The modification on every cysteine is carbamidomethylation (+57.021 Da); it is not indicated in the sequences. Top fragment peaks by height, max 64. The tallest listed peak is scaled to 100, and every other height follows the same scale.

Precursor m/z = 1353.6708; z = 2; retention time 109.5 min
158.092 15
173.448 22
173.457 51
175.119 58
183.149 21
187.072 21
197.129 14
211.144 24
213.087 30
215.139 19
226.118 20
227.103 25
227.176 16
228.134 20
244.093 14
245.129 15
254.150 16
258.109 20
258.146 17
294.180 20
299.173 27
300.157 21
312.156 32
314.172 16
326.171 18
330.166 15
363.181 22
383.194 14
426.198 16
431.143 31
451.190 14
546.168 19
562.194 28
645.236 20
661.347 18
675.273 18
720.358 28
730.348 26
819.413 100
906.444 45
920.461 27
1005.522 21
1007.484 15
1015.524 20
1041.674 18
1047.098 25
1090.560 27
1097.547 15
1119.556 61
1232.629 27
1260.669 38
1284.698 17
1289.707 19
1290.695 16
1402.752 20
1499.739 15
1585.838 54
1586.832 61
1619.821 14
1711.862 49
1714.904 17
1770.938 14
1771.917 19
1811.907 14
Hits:
1. ICSENAIFGQPEVGLGITPGFGGTQR with an M+1 precursor (prob. 0.80)
2. ICSENAIFGQ[+0.9840]PEVGLGITPGFGGTQR (prob. 0.05)
Protein's organism: Fusobacterium nucleatum
Precursor neutral mass: 2705.327 Da (M+1 peak)
Identified fragments, assuming the first: y1 +R at 175.119, y8 at 819.413, y9 +T at 920.461, y11 +GI at 1090.560, y13 +GL at 1260.669, y16 +PEV at 1585.838, b6 at 675.273, y1-NH3 at 158.092, y10-H2O at 1015.524, int GLG at 228.134, int NAI at 299.173, int PEV at 326.171, int PEVG at 383.194, y16 isotope at 1586.832

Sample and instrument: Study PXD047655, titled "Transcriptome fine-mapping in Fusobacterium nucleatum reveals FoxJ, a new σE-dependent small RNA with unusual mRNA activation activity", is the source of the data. Sample source (organism): Fusobacterium nucleatum subsp. nucleatum ATCC 23726. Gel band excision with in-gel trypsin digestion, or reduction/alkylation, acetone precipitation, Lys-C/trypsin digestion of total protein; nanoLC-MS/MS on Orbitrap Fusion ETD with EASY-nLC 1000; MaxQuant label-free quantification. Recorded for this sample: strain: ATCC 23726; material: cells; genome: NZ_CP028109.1. Digestion protease: trypsin. MS instrument: Orbitrap Fusion | fragmentation: HCD.